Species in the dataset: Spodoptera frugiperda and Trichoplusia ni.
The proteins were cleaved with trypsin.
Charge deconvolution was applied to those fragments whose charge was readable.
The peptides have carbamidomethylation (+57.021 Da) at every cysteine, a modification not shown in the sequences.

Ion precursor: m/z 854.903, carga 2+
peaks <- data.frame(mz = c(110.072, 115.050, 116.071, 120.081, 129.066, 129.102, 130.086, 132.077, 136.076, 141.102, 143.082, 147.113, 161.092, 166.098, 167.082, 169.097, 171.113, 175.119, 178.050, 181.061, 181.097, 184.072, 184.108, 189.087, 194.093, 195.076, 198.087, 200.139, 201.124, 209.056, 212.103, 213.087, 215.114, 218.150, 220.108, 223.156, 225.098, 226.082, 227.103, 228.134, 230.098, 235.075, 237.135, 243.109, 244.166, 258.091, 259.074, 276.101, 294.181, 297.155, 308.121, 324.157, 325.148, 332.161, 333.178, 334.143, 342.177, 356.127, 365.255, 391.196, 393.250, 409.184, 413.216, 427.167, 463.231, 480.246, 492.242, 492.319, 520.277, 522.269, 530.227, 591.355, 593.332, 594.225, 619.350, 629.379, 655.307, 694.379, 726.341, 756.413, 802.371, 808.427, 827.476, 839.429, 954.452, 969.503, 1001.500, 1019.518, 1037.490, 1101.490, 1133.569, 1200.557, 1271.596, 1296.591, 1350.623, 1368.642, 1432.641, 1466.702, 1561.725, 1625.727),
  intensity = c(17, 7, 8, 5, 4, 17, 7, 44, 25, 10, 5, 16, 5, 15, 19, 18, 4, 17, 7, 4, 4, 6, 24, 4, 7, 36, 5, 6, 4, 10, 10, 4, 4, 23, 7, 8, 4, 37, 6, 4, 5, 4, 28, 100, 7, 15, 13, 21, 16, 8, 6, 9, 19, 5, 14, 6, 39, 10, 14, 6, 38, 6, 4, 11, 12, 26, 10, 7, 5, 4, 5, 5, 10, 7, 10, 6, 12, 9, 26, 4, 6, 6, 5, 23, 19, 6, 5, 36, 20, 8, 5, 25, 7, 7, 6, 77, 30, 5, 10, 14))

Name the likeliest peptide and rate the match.
NQVAM[+31.9898]NPNNTIFDAK
Confidence: 90%

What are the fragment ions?
120.081 is immonium F, 129.102 is y1-H2O, 130.086 is y1-NH3, 147.113 is y1, 200.139 is y2-H2O, 201.124 is y2-NH3, 215.114 is a2, 218.150 is y2, 225.098 is b2-H2O, 226.082 is b2-NH3, 243.109 is b2, 325.148 is b3-NH3, 333.178 is y3, 334.143 is int. VAM[+31.9898], 342.177 is b3, 413.216 is b4, 480.246 is y4, 593.332 is y5, 694.379 is y6, 808.427 is y7, 1001.500 is y9-H2O, 1019.518 is y9, 1133.569 is y10, 1296.591 is y11, 1466.702 is y13